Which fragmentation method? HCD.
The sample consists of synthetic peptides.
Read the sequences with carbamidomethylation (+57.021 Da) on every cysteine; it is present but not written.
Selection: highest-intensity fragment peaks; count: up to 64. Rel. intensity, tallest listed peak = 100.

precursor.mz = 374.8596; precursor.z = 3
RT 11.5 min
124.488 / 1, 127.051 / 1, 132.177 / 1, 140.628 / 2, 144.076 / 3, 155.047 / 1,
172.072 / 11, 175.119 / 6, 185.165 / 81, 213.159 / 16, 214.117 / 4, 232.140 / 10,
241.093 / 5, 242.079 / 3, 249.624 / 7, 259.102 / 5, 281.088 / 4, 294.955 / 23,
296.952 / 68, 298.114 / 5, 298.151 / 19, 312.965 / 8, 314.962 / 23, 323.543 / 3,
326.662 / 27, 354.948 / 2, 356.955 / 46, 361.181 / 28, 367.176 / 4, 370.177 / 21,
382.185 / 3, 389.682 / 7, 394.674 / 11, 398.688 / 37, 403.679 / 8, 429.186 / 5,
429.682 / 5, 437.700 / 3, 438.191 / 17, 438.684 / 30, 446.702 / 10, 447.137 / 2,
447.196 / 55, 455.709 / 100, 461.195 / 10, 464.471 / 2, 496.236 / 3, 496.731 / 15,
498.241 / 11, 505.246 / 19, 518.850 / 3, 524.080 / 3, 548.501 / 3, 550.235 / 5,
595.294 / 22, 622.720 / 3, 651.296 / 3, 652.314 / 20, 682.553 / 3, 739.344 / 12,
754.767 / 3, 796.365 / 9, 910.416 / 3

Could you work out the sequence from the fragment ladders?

For precursor m/z 374.8596 and charge 3+: neutral mass 1121.557 Da.

The y series is read from the C-terminus and starts from water plus a proton (19.018):
y1 175.119: +156.101 = R
y2 232.140: +57.021 = G
y3 361.181: +129.041 = E
y4 498.241: +137.060 = H
y5 595.294: +97.053 = P
y6 652.314: +57.020 = G
y7 739.344: +87.030 = S
y8 796.365: +57.021 = G
y9 910.416: +114.051 = N
What is left from the last y ion to MH+: 212.15 = a mass that would fit L/I + V

That gives [gap 212.15]NGSGPHEGR; these steps do not settle the rest.

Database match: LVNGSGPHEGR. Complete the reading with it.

LV weighs 212.152, for the gap of 212.15.
Whole peptide: calculated 1121.558 Da, measured 1121.557.

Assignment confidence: 0.99
Peak labels:
m/z 144.08: int. NG-CO
m/z 172.07: int. NG
m/z 175.12: y1
m/z 185.17: a2
m/z 213.16: b2
m/z 214.12: int. VN
m/z 232.14: y2
m/z 241.09: int. NGS-H2O
m/z 249.62: y4^2
m/z 259.10: int. NGS
m/z 298.15: y5^2
m/z 326.66: y6^2
m/z 361.18: y3
m/z 370.18: y7^2
m/z 389.68: y8-H2O^2
m/z 398.69: y8^2
m/z 446.70: y9-H2O^2
m/z 447.20: y9-NH3^2
m/z 455.71: y9^2
m/z 496.24: y10-H2O^2
m/z 496.73: y10-NH3^2
m/z 498.24: y4
m/z 505.25: y10^2
m/z 595.29: y5
m/z 652.31: y6
m/z 739.34: y7
m/z 796.37: y8
m/z 910.42: y9